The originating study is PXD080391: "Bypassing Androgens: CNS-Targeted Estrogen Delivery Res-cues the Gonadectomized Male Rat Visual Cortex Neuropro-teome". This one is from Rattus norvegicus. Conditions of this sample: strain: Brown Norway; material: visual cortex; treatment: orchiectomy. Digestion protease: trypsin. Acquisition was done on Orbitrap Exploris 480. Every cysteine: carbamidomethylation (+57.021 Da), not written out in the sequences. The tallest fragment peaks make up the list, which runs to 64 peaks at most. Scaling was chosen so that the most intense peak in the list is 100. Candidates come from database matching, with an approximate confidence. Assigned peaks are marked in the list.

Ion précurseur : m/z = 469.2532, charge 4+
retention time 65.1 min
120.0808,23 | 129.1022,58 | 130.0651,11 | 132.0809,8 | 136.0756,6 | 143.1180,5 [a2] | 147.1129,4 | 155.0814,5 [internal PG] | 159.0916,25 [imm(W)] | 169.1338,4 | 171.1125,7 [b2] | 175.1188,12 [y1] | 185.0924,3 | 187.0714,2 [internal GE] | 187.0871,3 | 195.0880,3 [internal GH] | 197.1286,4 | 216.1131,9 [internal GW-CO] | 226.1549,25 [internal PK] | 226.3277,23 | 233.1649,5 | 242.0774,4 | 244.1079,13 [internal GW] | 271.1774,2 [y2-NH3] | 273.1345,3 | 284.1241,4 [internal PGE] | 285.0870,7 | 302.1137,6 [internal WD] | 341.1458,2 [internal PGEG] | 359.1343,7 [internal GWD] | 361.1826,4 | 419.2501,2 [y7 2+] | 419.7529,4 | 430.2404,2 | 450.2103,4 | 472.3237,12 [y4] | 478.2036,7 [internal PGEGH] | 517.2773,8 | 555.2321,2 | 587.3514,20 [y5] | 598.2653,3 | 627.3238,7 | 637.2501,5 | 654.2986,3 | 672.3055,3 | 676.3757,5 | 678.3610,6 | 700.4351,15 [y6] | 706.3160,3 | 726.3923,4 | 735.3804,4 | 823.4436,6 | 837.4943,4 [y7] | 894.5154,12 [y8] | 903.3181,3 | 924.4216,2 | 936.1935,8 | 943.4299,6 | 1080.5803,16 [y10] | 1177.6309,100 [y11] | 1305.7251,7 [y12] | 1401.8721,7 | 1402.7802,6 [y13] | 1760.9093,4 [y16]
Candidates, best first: {"LGWDPKPGEGHLDALLR": "confident, 99%"}
Mods: none; Chemical formula: C85H132N24O24; Share of listed intensity explained: 56%; Bonds covered: 12 of 16; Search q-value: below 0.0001; Protein: Aminopeptidase (Npepps, F1M9V7); Measured neutral mass: 1872.984 Da; Residues whose order the peaks leave open: W3-D4, G8-E9, A14-L16